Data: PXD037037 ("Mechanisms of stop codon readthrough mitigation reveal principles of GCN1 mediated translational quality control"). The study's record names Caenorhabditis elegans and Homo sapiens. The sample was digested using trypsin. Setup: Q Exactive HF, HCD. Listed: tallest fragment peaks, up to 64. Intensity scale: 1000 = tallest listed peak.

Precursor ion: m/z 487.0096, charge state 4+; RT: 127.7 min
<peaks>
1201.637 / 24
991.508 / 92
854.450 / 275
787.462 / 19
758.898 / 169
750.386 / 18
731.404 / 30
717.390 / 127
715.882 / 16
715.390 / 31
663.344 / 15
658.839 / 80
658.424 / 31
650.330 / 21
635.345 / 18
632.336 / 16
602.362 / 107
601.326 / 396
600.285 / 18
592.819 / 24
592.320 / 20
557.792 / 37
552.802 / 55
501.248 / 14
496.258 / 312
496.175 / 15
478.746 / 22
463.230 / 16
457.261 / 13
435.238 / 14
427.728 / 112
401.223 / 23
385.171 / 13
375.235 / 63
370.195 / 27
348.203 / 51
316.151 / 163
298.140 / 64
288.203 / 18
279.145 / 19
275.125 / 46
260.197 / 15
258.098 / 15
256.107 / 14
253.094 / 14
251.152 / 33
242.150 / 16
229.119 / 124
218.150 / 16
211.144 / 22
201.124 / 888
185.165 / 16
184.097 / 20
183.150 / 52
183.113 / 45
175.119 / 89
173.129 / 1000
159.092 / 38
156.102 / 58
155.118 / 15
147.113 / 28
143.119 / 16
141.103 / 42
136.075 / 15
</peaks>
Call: SIDISLDPLHHDNLSIR
Confidence in the match: 99%
Precursor error: +1.4 ppm; Cleavages seen: 13 of 16; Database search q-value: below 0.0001; Source protein: Mitochondrial Ribosomal Protein, Large (mrpl-53, Q7YX52); Protein positions: 34-50; Observed mass: 1944.009 Da
What each peak is:
y1 175.12
y2 288.20
y3 375.24
y5 602.36
y6 717.39
y7 854.45
y7 2+ 427.73
y8 991.51
y8 2+ 496.26
y9 2+ 552.80
y10 1201.64
y10 2+ 601.33
y10 3+ 401.22
y11 2+ 658.84
y13 2+ 758.90
b2 201.12
b3 316.15
y10-H2O 2+ 592.32
y10-NH3 2+ 592.82
y11-NH3 2+ 650.33
y13-NH3 2+ 750.39
b2-H2O 183.11
b3-H2O 298.14
a2 173.13
internal PL-CO 183.15
internal PL 211.14
internal ID 229.12
internal LH 251.15
internal HD 253.09
internal HH 275.13
internal PLH 348.20
internal DPLH 463.23